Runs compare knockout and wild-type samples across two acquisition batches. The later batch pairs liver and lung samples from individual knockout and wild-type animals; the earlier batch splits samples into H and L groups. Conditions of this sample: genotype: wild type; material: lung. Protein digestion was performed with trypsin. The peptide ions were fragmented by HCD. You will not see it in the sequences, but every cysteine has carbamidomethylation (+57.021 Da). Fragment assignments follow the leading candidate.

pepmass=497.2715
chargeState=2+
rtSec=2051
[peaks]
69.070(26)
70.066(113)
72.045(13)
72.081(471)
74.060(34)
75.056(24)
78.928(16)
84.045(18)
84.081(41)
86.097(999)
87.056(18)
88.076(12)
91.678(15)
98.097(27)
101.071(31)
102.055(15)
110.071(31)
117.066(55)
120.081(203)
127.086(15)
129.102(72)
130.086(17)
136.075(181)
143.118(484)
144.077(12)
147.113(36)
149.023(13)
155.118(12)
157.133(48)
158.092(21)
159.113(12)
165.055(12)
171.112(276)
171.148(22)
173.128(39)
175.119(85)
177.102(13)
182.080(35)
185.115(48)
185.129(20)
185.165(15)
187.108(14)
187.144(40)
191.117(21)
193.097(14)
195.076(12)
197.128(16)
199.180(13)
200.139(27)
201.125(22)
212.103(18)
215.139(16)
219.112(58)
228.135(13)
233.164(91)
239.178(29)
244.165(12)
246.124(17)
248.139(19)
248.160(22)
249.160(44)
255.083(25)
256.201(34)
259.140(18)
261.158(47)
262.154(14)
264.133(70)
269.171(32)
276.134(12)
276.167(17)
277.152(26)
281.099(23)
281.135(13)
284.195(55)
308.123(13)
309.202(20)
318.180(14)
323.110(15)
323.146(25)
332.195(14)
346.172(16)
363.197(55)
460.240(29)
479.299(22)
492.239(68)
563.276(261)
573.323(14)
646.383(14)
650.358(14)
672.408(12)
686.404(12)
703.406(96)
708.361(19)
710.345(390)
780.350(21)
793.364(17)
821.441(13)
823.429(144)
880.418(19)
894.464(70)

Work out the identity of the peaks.
y1+	175.119
y2+	276.167
y3+	363.197
y4+	492.239
y5+	563.276
y6+	710.345
y7+	823.429
y8+	894.464
b2+	171.112
b3+	284.195
y1-NH3+	158.092
y2-NH3+	259.140
y3-NH3+	346.172
a2+	143.118
a3+	256.201
AI-CO internal	157.133
AI internal	185.129
FA-CO internal	191.117
FA internal	219.112
IF-CO internal	233.164
IF internal	261.158
AIF internal	332.195
immonium V	72.081
immonium T	74.060
immonium E-H2O	84.045
immonium L/I	86.097
immonium E	102.055
immonium F	120.081

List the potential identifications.
VAIFAESTR
Probability: 98%

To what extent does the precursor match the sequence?
Since the calculated m/z is 497.2718, the error works out to -0.7 ppm.

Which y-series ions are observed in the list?
y1, y2, y3, y4, y5, y6, y7 and y8.

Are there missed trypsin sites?
Count: 0.

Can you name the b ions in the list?
b2 and b3.